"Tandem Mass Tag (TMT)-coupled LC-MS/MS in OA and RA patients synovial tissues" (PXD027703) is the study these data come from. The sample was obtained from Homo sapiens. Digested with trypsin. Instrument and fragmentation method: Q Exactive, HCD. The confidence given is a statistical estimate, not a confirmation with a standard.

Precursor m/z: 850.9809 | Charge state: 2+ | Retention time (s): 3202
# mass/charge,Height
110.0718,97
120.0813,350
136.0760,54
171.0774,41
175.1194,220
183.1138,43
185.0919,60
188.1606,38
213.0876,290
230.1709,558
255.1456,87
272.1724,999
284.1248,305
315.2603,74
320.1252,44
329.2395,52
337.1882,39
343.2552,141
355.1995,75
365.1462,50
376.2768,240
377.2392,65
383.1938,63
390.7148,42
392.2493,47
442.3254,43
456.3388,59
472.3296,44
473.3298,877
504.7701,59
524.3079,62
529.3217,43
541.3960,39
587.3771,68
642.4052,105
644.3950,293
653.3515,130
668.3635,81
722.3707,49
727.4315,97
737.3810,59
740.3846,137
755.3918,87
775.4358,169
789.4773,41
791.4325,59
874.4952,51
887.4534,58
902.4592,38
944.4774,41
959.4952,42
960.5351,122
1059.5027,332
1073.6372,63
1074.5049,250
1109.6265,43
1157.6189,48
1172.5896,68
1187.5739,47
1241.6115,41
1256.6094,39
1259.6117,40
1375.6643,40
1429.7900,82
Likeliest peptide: [+229.1629]-ILGEFGNLIAGDPR
Assignment confidence: 99%
Chemical formula: C74[13C]4H126N19[15N]O22
Monoisotopic mass: 1699.9460 Da
Precursor mass error: +0.7 ppm
Intensity explained: 35%
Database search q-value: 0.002
Precursor neutral mass: 1699.947 Da
Order not fixed by the main ion series: G3-E4, G6-N7, L8-D12
Marked peaks: 175.1194 [y1], 272.1724 [y2], 343.2552 [b1], 456.3388 [b2], 642.4052 [b4], 789.4773 [b5], 960.5351 [b7], 1429.7900 [b12], 255.1456 [y2-NH3], 315.2603 [a1], 120.0813 [Imm-F], 230.1709 [tag ion]